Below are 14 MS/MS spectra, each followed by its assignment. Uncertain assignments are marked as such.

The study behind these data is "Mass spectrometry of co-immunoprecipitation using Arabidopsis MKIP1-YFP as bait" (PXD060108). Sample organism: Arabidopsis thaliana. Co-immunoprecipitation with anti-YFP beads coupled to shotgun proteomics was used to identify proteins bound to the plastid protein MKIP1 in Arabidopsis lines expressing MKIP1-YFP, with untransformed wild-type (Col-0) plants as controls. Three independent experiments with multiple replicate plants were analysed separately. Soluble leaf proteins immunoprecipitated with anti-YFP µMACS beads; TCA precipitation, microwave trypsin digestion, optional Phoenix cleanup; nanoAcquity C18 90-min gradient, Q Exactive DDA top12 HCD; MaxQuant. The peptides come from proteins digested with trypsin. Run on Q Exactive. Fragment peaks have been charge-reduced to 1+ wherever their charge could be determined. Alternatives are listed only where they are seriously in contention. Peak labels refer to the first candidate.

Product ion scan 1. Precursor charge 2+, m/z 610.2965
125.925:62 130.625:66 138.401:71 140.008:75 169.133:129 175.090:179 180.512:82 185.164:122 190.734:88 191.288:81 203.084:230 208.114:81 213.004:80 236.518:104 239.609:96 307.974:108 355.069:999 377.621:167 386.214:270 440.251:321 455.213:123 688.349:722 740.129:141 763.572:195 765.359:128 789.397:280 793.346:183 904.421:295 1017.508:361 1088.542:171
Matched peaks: y6 688.349; y7 789.397; y8 904.421; y9 1017.508; y10 1088.542; b2 203.084; a2 175.090; int(PELD) 455.213
Likeliest peptide: MALDTPELDSK
Certainty: 0.99
Cleavages seen: 5 of 10

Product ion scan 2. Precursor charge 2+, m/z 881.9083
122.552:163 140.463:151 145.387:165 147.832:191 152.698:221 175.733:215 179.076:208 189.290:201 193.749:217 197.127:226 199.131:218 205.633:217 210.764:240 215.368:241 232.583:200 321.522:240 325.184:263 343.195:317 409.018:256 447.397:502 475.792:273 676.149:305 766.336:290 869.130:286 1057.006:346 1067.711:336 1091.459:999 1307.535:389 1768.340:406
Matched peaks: y11 1091.459; y13 1307.535; b3 343.195; y15-NH3 2+ 766.336; b2-H2O 197.127; b3-H2O 325.184
Likeliest peptide: ITQISEPNESGNSDSGK
Certainty: 0.60

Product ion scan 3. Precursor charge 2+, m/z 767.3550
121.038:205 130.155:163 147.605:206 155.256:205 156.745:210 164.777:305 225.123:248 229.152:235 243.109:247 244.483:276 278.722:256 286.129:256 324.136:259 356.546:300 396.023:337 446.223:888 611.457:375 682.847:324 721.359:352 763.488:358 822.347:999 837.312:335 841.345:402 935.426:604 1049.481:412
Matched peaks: y7 822.347; y8 935.426; y9 1049.481; b2-H2O 225.123
Likeliest peptide: ELNQNLNSSEEEK
Certainty: 0.90
Cleavages seen: 3 of 12

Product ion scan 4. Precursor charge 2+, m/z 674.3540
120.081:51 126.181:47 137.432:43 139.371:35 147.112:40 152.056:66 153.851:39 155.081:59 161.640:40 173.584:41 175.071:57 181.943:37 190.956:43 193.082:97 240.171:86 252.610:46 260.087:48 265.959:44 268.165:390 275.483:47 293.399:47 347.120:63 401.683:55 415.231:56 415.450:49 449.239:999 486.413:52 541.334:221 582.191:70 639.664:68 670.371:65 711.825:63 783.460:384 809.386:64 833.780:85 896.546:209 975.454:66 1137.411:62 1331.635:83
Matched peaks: y2 193.082; b5 541.334; b6 670.371; b7 783.460; b8 896.546; y2-H2O 175.071; int(GSD) 260.087; int(GSDS) 347.120
Likeliest peptide: KAELVELLGSDSS
Certainty: 0.90
Cleavages seen: 5 of 12

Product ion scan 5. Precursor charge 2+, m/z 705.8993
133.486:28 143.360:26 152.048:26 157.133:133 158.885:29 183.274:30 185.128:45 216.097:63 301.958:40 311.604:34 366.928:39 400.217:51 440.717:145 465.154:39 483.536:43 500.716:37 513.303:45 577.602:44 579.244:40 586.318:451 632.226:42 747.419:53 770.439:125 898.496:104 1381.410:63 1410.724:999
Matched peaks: y6 586.318; y8 770.439; y9 898.496; b2 185.128; b4 400.217; b5 513.303; a2 157.133
Likeliest peptide: AISQLQALPGGDIK
Certainty: 0.90
Cleavages seen: 5 of 13

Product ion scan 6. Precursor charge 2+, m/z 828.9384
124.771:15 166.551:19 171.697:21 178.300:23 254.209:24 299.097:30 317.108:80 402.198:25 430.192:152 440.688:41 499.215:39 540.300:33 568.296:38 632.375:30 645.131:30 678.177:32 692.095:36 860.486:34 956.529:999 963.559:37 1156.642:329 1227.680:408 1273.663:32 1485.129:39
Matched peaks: y8 956.529; y10 1156.642; y11 1227.680; b3 317.108; b4 430.192; b3-H2O 299.097; a4 402.198; int(PVEEL) 568.296
Likeliest peptide: DSNIASIPVEELIEK
Certainty: 0.90
Cleavages seen: 4 of 14

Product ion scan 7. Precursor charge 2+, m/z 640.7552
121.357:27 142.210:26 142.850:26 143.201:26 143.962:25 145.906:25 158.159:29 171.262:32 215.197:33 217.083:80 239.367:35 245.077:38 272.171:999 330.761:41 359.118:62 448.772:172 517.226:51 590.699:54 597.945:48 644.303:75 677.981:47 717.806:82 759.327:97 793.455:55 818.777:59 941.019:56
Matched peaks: y2 272.171; y6 644.303; y7 759.327; b2 245.077; b3 359.118; a2 217.083
Likeliest peptide: DENYDAADDPR
Certainty: 0.99
Cleavages seen: 5 of 10

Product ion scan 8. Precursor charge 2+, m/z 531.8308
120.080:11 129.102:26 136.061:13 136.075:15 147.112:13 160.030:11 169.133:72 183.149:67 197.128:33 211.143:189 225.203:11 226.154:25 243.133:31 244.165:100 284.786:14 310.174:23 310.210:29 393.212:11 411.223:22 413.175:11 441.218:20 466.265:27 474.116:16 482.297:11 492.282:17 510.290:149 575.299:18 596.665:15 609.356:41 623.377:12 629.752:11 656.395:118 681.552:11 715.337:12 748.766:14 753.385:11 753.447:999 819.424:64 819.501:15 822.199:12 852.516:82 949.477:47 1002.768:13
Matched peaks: y1 147.112; y6 753.447; y8 2+ 482.297; b2 197.128; b3 310.210; y1-H2O 129.102; b6-NH3 623.377; a2 169.133; int(PL-CO) 183.149; int(PL) 211.143; int(TKY) 393.212; imm. Y 136.075
Likeliest peptide: VPLTTKYLK
Certainty: 0.70

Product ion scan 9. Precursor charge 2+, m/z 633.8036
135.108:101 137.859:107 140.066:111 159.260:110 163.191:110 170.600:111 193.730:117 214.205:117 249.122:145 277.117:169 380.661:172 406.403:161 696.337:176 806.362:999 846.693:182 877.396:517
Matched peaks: y7 806.362; y8 877.396; b2 277.117; a2 249.122
Likeliest peptide: EFLANSEDSVR
Certainty: 0.90
Cleavages seen: 3 of 10

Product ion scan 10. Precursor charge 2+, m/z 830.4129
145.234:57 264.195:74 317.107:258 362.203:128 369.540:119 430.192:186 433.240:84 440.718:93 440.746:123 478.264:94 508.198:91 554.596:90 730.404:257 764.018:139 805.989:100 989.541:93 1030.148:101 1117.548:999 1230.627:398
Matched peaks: y4 362.203; y5 433.240; y8 730.404; y12 1117.548; y13 1230.627; b3 317.107; b4 430.192
Likeliest peptide: DSNLLGDSQPTVAASGK
Certainty: 0.90
Cleavages seen: 6 of 16

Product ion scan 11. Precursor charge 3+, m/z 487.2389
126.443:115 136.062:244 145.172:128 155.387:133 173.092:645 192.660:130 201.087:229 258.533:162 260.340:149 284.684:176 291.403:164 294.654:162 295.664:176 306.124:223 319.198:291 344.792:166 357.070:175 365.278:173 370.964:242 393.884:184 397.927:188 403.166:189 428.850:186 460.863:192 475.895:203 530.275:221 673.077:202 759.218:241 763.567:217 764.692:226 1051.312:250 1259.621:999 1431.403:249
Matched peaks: y3 319.198; y11 2+ 530.275; y13 1259.621; b2 201.087; a2 173.092
Likeliest peptide: AEAEKADNSGPAATK
Certainty: 0.60

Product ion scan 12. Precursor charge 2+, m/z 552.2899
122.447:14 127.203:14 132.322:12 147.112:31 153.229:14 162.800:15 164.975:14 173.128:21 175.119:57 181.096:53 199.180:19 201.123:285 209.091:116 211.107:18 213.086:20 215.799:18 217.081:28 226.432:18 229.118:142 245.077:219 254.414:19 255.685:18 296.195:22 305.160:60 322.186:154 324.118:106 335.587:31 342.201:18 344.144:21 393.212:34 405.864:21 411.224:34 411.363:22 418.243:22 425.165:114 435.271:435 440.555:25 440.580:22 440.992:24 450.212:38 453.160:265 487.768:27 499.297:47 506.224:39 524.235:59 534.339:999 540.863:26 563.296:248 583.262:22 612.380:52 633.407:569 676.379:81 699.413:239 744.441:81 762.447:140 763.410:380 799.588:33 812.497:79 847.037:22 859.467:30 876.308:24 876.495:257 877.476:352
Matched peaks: y1 175.119; y2 322.186; y3 435.271; y4 534.339; y5 633.407; y6 762.447; y7 877.476; y8 2+ 487.768; y2-NH3 305.160; y3-NH3 418.243; y6-H2O 744.441; y7-H2O 859.467; b2-H2O 209.091; b3-H2O 324.118; b4-H2O 453.160; int(EV-CO) 201.123; int(EV-H2O) 211.107; int(PD) 213.086; int(DE-CO) 217.081; int(EV) 229.118; int(DE) 245.077; int(DEV) 344.144
Likeliest peptide: EPDEVVIFR
Certainty: 0.99
Cleavages seen: 8 of 8

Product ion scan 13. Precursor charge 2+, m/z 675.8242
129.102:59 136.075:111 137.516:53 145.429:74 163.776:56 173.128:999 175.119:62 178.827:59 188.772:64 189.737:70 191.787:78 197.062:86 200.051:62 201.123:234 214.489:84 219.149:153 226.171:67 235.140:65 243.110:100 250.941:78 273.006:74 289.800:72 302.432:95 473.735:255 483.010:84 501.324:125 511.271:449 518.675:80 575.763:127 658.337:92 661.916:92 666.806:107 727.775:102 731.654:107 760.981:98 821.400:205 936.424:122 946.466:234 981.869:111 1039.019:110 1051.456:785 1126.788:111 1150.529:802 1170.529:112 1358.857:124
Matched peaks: y1 175.119; y4 511.271; y5 658.337; y6 821.400; y7 936.424; y8 1051.456; y9 1150.529; y9 2+ 575.763; b2 201.123; a2 173.128; imm. Y 136.075
Likeliest peptide: SIVDDYFAQHR
Certainty: 0.99
Cleavages seen: 7 of 10

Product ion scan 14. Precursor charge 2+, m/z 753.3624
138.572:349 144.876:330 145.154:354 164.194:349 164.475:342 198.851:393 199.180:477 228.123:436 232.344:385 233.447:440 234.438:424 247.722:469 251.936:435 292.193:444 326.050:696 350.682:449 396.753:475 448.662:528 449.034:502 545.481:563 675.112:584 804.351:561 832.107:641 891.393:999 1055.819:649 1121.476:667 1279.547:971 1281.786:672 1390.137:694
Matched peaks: y7 804.351; y8 891.393; y10 1121.476; y12 1279.547; a2 199.180
Likeliest peptide: LLGTTESTNNNGER
Certainty: 0.90
Cleavages seen: 4 of 13